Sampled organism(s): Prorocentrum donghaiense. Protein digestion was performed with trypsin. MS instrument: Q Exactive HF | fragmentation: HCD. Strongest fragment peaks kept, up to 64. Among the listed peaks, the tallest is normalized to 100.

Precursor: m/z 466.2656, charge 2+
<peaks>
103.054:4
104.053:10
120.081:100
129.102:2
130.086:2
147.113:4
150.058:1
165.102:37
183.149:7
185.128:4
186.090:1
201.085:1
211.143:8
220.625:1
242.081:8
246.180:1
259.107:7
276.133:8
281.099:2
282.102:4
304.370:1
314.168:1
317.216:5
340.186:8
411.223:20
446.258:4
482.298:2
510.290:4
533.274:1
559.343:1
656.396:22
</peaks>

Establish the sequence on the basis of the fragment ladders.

The precursor at m/z 466.2656 with charge 2+ has a neutral mass of 930.517 Da.

y ladder, read from the C-terminal end, beginning with water plus a proton (19.018):
y1 147.113: +128.095 = K
y2 246.180: +99.067 = V
y3 317.216: +71.036 = A
y4 446.258: +129.042 = E
y5 559.343: +113.085 = L/I
y6 656.396: +97.053 = P
Delta mass, final y ion to intact peptide (MH+): 275.13 = a gap that may be F + Q, or K + M(+15.99) (this step gives no order)

Reading, N- to C-terminus: <gap 275.13>PLEAVK (unresolved stretches are given as masses). L = Leu or Ile.

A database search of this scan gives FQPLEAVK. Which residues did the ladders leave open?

FQ accounts for the 275.13 gap (calc. 275.127).
Its calculated mass is 930.517 Da, and the precursor gives 930.517.

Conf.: 99%
Matched peaks: Imm-F = 120.081, y6 = 656.396, int PLEA = 411.223, int PLE = 340.186, b2 = 276.133, int PL = 211.143, b2-NH3 = 259.107, int PL-CO = 183.149, y3 = 317.216, y1 = 147.113, int PLEAV = 510.290, y4 = 446.258, y1-H2O = 129.102, y1-NH3 = 130.086, int EA = 201.085, y2 = 246.180, y5 = 559.343, int LEA = 314.168